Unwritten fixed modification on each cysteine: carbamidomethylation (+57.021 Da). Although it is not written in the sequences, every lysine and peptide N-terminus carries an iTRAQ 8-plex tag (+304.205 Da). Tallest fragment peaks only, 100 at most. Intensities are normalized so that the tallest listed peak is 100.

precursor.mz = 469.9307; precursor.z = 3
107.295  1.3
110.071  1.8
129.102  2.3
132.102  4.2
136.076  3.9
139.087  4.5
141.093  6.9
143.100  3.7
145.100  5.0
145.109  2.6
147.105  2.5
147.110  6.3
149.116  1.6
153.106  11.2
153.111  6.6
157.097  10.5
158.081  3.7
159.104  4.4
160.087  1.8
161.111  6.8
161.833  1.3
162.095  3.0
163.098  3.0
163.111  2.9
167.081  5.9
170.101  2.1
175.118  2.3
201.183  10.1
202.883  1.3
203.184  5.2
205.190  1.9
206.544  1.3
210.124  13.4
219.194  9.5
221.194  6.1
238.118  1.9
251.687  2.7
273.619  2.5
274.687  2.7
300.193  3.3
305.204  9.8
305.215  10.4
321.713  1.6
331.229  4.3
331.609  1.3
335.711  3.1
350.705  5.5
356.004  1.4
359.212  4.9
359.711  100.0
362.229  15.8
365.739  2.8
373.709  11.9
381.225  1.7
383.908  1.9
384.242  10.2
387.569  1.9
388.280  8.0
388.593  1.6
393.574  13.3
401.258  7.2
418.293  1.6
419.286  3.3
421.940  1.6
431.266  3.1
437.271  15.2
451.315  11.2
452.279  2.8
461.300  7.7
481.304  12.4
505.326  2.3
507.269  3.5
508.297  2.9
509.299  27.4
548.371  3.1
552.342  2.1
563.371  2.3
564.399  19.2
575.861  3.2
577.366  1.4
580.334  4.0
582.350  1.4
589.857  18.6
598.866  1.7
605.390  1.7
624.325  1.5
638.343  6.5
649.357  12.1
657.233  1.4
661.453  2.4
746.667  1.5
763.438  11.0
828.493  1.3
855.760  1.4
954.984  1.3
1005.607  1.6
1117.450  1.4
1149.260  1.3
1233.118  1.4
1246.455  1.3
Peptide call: GFAS[+79.9663]PKI (99%)
Modified residues: phosphorylation on S4 | Formula: C48[13C]14H103N14[15N]2O18P | Precursor error: -5.8 ppm | Explained intensity: 27% | Neutral mass: 1406.770 Da | Order taken from the database: none
Peak assignments: 132.10 = y1 | 305.22 = whole tag | 331.23 = y3 2+ | 362.23 = b1 | 365.74 = y4-H3PO4 2+ | 401.26 = y5-H3PO4 2+ | 437.27 = parent-H3PO4 3+ | 481.30 = a2 | 509.30 = b2 | 552.34 = a3 | 564.40 = y2 | 580.33 = b3 | 589.86 = b6-H3PO4 2+ | 649.36 = b4-H3PO4 | 661.45 = y3

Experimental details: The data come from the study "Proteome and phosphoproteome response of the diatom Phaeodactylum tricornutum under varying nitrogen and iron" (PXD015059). Taxonomy: Phaeodactylum tricornutum. Instrument for these spectra: LTQ Orbitrap Velos.